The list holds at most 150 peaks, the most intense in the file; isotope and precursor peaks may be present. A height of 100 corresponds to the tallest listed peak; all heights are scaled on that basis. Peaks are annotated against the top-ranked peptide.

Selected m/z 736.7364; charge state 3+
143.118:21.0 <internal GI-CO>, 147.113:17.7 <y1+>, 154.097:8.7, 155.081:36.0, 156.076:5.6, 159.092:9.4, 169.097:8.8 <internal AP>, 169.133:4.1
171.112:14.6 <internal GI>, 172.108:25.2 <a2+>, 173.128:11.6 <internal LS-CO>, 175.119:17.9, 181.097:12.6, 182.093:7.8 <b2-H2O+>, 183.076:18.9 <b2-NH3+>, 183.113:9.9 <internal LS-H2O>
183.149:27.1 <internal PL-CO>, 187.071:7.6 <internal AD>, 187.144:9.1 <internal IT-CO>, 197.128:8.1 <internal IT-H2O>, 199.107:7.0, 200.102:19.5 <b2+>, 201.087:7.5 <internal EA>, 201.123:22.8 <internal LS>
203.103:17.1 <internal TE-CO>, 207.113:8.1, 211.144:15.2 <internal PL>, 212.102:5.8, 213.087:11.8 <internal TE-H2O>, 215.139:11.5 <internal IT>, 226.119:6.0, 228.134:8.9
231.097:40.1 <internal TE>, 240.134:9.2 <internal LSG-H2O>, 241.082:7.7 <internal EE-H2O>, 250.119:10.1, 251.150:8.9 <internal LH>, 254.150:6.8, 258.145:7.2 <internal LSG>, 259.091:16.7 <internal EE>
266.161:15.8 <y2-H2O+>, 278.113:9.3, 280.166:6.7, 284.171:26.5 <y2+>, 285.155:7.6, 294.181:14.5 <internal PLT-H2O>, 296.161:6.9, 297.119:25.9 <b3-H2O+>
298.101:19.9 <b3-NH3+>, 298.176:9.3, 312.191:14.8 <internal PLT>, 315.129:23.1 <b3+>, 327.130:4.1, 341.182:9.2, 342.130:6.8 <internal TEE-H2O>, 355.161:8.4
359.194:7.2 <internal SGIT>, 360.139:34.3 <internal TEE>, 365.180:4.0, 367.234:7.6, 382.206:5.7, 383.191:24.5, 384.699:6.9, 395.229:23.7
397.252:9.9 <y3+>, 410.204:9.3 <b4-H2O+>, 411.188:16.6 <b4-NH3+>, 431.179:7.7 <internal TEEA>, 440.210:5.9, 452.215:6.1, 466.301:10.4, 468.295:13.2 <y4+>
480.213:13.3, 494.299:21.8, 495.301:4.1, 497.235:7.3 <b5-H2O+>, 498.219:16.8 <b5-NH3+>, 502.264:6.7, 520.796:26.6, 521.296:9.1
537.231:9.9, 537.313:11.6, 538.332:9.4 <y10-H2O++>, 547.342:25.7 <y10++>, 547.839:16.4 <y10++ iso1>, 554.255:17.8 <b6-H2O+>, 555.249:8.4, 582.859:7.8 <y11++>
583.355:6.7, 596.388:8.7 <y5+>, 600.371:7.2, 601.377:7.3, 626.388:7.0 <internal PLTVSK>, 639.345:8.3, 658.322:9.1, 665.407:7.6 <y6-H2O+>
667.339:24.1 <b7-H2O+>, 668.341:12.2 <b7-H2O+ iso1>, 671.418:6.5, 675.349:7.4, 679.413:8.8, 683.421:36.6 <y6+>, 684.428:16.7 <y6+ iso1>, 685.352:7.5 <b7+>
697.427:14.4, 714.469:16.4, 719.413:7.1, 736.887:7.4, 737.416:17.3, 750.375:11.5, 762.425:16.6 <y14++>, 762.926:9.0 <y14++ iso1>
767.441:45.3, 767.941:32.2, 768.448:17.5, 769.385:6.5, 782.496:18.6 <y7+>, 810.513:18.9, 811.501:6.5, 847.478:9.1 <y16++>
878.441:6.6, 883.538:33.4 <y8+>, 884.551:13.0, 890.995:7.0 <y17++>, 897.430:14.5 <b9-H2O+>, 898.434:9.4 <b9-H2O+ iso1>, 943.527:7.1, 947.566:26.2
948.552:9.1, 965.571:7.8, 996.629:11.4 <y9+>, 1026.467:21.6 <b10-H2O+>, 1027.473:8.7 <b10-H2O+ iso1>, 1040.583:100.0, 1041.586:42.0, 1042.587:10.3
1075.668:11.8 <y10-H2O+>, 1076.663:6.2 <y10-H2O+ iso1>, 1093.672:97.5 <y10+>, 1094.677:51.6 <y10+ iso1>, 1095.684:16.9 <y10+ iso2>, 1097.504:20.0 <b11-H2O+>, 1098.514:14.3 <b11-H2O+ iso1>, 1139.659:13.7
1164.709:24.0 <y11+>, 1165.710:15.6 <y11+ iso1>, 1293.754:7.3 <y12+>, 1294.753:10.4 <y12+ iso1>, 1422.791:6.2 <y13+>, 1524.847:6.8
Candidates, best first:
1) QADLSGITEEAPLTVSKALHK [0.99]
PTMs: none
Molecular formula: C96H162N26O33
Theoretical neutral mass: 2207.1798 Da
Precursor error: +3.4 ppm
Share of listed intensity explained: 58%
Cleavages seen: 18 of 20
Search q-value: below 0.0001
Precursor neutral mass: 2207.187 Da
Further peaks fit a co-eluting peptide: VGINYQPPTVVPGGDLAKVQR (3+), giving y1+ 175.119, y5+ 601.377, b6+ 675.349, y9+ 943.527, y10+ 1040.583, y11+ 1139.659

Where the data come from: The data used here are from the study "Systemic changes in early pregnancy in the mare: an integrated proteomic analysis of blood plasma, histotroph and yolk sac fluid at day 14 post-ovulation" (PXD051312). Species of origin: Equus caballus. Proteolytic enzyme: trypsin. Fragmentation technique: HCD.